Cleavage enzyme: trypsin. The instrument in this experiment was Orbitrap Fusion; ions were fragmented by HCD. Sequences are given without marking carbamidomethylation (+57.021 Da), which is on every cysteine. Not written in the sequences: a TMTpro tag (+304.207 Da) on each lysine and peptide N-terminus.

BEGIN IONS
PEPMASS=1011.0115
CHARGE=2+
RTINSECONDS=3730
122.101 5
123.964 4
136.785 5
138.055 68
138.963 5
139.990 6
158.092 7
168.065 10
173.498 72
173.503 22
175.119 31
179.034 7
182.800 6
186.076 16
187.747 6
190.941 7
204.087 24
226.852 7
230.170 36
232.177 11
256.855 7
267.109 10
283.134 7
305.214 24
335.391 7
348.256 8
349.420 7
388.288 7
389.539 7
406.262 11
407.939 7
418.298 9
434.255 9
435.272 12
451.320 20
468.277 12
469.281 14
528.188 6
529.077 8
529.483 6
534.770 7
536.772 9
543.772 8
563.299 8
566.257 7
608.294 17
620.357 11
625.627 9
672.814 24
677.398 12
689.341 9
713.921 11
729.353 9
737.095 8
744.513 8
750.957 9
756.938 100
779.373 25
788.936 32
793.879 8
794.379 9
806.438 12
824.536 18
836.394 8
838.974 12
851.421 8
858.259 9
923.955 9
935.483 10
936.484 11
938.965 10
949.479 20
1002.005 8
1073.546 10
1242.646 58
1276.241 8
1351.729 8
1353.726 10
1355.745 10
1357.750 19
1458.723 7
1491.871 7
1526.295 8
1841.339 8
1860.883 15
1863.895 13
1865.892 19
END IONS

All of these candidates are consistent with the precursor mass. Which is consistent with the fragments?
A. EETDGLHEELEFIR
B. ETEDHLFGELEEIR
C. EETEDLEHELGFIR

Answer: A
Matched ions (b and y): 20 for A, 6 for B and 8 for C.

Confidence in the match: 0.99
Peaks accounted for: 175.119 is y1; 435.272 is y3; 677.398 is y5; 806.438 is y6; 935.483 is y7; 536.772 is y8^2+; 1242.646 is y10; 1458.723 is y12; 794.379 is y13^2+; 434.255 is b1; 563.299 is b2; 779.373 is b4; 836.394 is b5; 949.479 is b6; 543.772 is b7^2+; 608.294 is b8^2+; 672.814 is b9^2+; 729.353 is b10^2+; 793.879 is b11^2+; 923.955 is b13^2+; 158.092 is y1-17; 534.770 is b7-18^2+; 406.262 is a1; 1002.005 is precursor-18^2+; 305.214 is cleaved tag; 936.484 is y7 M+1